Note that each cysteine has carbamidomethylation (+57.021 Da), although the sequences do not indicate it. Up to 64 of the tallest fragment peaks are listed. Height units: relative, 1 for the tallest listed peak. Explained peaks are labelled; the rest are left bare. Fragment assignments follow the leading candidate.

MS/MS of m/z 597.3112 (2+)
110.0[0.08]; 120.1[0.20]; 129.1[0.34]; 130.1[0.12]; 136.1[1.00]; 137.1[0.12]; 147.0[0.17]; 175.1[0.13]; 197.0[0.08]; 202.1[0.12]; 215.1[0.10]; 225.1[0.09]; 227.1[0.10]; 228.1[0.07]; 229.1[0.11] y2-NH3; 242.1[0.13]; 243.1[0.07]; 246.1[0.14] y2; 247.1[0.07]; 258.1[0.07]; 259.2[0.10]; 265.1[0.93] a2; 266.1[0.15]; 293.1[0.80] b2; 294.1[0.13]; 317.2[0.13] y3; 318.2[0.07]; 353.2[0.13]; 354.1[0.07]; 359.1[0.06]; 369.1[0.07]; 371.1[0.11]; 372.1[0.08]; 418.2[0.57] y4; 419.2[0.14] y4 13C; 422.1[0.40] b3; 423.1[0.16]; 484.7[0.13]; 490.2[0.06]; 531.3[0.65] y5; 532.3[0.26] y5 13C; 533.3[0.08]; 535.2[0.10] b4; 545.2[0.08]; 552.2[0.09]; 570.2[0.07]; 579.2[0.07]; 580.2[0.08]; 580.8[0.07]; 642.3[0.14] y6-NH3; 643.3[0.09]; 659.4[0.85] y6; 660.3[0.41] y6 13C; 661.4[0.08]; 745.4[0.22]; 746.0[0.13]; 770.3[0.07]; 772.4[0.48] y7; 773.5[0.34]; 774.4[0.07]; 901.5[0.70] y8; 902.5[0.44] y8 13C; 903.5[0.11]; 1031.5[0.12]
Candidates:
1. YEELQITAGR(me)	0.60
Observed mass: 1192.608 Da

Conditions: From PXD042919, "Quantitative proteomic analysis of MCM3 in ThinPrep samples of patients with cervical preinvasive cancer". In terms of species, the sample is from Homo sapiens. Sample details: material: cervical cytology cells (ThinPrep liquid-based sample); method: Orbitrap Fusion Lumos, DDA. Digested with trypsin. Fragment tolerance: 0.5 m/z.